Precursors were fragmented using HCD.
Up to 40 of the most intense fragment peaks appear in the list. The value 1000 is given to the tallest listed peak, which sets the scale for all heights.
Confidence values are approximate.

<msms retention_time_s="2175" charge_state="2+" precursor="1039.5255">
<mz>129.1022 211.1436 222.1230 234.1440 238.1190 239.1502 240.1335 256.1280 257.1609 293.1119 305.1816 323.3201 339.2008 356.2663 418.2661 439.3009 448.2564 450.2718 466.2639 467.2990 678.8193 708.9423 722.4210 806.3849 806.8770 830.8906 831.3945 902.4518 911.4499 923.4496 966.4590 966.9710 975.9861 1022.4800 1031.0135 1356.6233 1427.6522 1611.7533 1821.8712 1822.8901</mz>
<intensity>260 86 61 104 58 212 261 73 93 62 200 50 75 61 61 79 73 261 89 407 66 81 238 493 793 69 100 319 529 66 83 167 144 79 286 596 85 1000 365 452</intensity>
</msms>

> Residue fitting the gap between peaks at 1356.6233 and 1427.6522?
The distance between the peaks is 71.0289, which fits the residue mass of alanine (A), 71.0371.

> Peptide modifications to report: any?
No reportable modification.

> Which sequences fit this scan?
KQPLPSAPENNPEEELASK, secure

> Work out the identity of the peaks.
m/z 129.1022: y1-H2O
m/z 211.1436: int(PL)
m/z 234.1440: y2
m/z 238.1190: int(PSA-H2O)
m/z 239.1502: b2-H2O
m/z 240.1335: b2-NH3
m/z 256.1280: int(PSA)
m/z 257.1609: b2
m/z 305.1816: y3
m/z 339.2008: int(QPL)
m/z 418.2661: y4
m/z 439.3009: a4
m/z 450.2718: b4-NH3
m/z 466.2639: int(PLPSA)
m/z 467.2990: b4
m/z 678.8193: y12²⁺
m/z 722.4210: b7
m/z 806.3849: y15²⁺
m/z 830.8906: b15²⁺
m/z 831.3945: b15²⁺ 13C
m/z 902.4518: y8
m/z 911.4499: y17²⁺
m/z 966.4590: b18²⁺
m/z 966.9710: y18-NH3²⁺
m/z 1031.0135: precursor-NH3²⁺
m/z 1356.6233: y12
m/z 1427.6522: y13
m/z 1611.7533: y15
m/z 1821.8712: y17
m/z 1822.8901: y17 13C

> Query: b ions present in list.
b2, b4, b7, b15 and b18.

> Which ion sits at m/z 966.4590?
The peak at m/z 966.4590 is b18²⁺: the first 18 residues (KQPLPSAPENNPEEELAS), charge 2+.

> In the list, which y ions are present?
y2, y3, y4, y8, y12, y13, y15 and y17.

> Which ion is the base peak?
Peak at m/z 1611.7533, assigned y15: the last 15 residues (PSAPENNPEEELASK), charge 1+.